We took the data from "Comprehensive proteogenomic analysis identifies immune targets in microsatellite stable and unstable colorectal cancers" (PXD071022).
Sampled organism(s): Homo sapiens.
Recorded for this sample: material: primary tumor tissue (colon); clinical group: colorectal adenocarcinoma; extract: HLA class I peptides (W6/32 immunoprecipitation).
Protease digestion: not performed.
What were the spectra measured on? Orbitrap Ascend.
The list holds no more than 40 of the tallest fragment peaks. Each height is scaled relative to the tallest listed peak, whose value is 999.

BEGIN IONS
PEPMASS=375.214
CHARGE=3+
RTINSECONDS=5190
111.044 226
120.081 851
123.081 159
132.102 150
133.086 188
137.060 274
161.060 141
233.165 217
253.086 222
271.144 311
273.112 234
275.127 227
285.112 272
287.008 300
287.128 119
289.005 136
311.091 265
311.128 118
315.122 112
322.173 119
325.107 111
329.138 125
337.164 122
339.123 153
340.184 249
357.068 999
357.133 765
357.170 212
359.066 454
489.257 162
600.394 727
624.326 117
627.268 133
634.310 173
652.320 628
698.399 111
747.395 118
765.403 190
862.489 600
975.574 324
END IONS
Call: HHTLYINLI (confidence 0.90)
Elemental formula: C53H82N14O13; Theoretical neutral mass: 1122.6186 Da; Matched intensity: 16%; Source protein: Protein AAR2 homolog (AAR2, Q9Y312); Observed mass: 1122.620 Da; Residues whose order the peaks leave open: T3-L4, N7-L8
Fragment matches: 652.320 b5+, 275.127 b2+, 765.403 b6+, 634.310 b5-H2O+, 489.257 b4+, 132.102 y1+, 747.395 b6-H2O+, 624.326 a5+